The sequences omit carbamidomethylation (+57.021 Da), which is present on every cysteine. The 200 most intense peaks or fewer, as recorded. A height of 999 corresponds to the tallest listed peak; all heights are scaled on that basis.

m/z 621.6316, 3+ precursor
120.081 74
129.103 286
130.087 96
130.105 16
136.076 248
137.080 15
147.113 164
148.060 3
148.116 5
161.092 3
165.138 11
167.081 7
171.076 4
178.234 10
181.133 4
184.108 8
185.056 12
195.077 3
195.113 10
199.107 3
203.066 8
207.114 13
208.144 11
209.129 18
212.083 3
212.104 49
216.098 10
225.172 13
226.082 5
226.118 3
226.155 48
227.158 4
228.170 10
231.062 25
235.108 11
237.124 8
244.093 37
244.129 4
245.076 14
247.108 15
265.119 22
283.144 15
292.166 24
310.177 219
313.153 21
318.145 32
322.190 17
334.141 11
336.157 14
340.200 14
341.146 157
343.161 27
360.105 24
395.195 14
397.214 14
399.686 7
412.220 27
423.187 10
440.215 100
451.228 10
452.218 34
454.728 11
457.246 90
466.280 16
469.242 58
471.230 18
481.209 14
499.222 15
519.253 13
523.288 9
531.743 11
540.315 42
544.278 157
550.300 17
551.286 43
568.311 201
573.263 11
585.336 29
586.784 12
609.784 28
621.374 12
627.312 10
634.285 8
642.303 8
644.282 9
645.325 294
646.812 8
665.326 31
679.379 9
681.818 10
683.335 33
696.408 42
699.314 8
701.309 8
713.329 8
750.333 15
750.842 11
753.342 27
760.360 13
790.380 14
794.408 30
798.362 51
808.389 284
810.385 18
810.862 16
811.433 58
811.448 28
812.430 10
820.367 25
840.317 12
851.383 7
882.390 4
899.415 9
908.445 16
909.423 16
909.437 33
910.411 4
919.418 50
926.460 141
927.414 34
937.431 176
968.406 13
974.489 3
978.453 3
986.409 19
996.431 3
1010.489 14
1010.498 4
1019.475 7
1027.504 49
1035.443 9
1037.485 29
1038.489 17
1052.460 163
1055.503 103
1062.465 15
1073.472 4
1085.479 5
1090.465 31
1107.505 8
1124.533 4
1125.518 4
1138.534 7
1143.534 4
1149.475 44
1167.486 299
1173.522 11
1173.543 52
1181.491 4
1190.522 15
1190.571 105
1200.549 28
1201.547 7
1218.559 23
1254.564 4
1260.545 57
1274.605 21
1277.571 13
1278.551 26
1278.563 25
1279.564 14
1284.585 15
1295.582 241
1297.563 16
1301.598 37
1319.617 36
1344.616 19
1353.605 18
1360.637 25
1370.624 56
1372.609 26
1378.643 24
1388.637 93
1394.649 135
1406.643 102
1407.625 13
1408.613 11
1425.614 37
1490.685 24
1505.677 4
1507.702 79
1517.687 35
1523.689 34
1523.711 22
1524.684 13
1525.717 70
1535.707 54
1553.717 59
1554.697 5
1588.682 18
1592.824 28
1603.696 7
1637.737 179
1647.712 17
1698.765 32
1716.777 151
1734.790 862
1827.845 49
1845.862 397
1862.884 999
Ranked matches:
- KPNEVKDDEYTSFYK (confidence 0.99)
Modifications: none
Elemental formula: C84H123N19O29
Precursor mass error: -0.2 ppm
Share of listed intensity explained: 80%
Backbone bonds with an ion: 14 of 14
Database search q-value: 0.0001
Protein: Endoplasmin (LOC113506484, A0A7E5WWA9)
Location: 344-358
Taxon: Trichoplusia ni
Neutral mass: 1861.873 Da
Residues whose order the peaks leave open: none
Fragment matches: 120.08 Imm-F | 129.10 y(1)-H2O | 130.09 y(1)-NH3 | 130.11 y(1)-H2O iso1 | 136.08 Imm-Y | 137.08 Imm-Y iso1 | 147.11 y(1) | 148.12 y(1) iso1 | 184.11 int. PN-CO | 203.07 int. DD-CO | 207.11 int. SF-CO | 208.14 b(2)-H2O | 209.13 b(2)-NH3 | 212.10 int. PN | 216.10 int. NE-CO | 226.08 int. NE-H2O | 226.12 b(4)-H2O^2 | 226.16 b(2) | 227.16 b(2) iso1 | 228.17 int. VK | 231.06 int. DD | 235.11 int. SF | 237.12 int. YT-CO | 244.09 int. NE | 244.13 int. KD | 245.08 int. DE | 247.11 int. YT-H2O | 265.12 int. YT | 292.17 y(2)-H2O | 310.18 y(2) | 318.15 int. TSF-H2O | 322.19 b(3)-H2O | 336.16 int. TSF | 340.20 b(3) | 341.15 int. PNE | 343.16 int. NEV | 360.11 int. DDE | 397.21 b(7)-H2O^2 | 440.22 y(3)-NH3 | 451.23 b(4)-H2O | 452.22 b(4)-NH3 | 454.73 b(8)-H2O^2 | 457.25 y(3) | 469.24 b(4) | 499.22 int. YTSF | 519.25 b(9)-H2O^2 | 540.32 a(5) | 544.28 y(4) | 550.30 b(5)-H2O | 551.29 b(5)-NH3 | 568.31 b(5) | 609.78 b(10)^2 | 627.31 y(5)-H2O | 645.33 y(5) | 679.38 b(6)-NH3 | 683.34 int. PNEVKD | 696.41 b(6) | 753.34 y(12)-H2O^2 | 790.38 y(6)-H2O | 794.41 b(7)-NH3 | 808.39 y(6) | 810.86 y(13)-NH3^2 | 811.43 b(7) | 812.43 b(7) iso1 | 908.45 b(8)-H2O | 909.44 b(8)-NH3 | 919.42 y(7)-H2O | 926.46 b(8) | 937.43 y(7) | 1027.50 a(9) | 1037.49 b(9)-H2O | 1038.49 b(9)-H2O iso1 | 1052.46 y(8) | 1055.50 b(9) | 1149.48 y(9)-H2O | 1167.49 y(9) | 1190.57 a(10) | 1200.55 b(10)-H2O | 1201.55 b(10)-H2O iso1 | 1218.56 b(10) | 1277.57 y(10)-H2O | 1278.55 y(10)-NH3 | 1279.56 y(10)-NH3 iso1 | 1295.58 y(10) | 1301.60 b(11)-H2O | 1319.62 b(11) | 1378.64 a(12) | 1388.64 b(12)-H2O | 1394.65 y(11) | 1406.64 b(12) | 1505.68 y(12)-H2O | 1523.69 y(12) | 1524.68 y(12) iso1 | 1525.72 a(13) | 1535.71 b(13)-H2O | 1553.72 b(13) | 1637.74 y(13) | 1698.77 b(14)-H2O | 1716.78 b(14) | 1734.79 y(14) | 1862.88 p

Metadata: The study covers Spodoptera frugiperda and Trichoplusia ni. Recorded for this sample: strain: High Five; material: cells; extract: tryptic peptides, high pH reversed-phase prefractionated; method: MaxQuant Andromeda peak list, HCD FTMS. The digestion used trypsin. Note that fragments of known charge are reported as if singly charged.